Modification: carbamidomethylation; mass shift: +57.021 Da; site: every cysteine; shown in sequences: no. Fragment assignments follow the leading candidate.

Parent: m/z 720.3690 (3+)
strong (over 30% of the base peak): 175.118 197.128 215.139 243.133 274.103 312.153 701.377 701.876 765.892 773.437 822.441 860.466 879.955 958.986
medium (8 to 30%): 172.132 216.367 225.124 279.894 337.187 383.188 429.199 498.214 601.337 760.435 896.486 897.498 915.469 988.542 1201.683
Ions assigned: 175.118 [y1], 773.437 [y6], 860.466 [y7], 1201.683 [y11], 601.337 [y11(2+)], 701.377 [y13(2+)], 765.892 [y14(2+)], 822.441 [y15(2+)], 879.955 [y16(2+)], 915.469 [y17(2+)], 958.986 [y18(2+)], 243.133 [b2], 225.124 [b2-H2O], 312.153 [b3-H2O], 383.188 [b4-H2O], 498.214 [b5-H2O], 215.139 [a2], 274.103 [int SAD], 429.199 [int ADLE], 701.876 [y13(2+) iso1]
Suggested sequence: ELSADLEAEGGVKSPEMLKR
Assignment confidence: confident
PTMs: none; Mass error: -4.1 ppm; Matched intensity: 81%; Backbone bonds with an ion: 10 of 19; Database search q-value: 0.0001; Protein match: Nephrocystin 3-like N-terminal domain-containing protein (ASPBRDRAFT_162737, A0A1L9U5M6); Organism: Aspergillus brasiliensis; Residues whose order the peaks leave open: E1-L2, A8-E9, G10-K13, P15-K19

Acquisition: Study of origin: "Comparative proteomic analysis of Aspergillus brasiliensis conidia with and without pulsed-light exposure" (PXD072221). This sample is of Aspergillus brasiliensis CBS 101740 origin. The sample: strain: CBS 101740; material: conidia; treatment: pulsed light; dose: 1.24 J/cm2. Peptides were generated by digestion with trypsin. The data come from Q Exactive HF.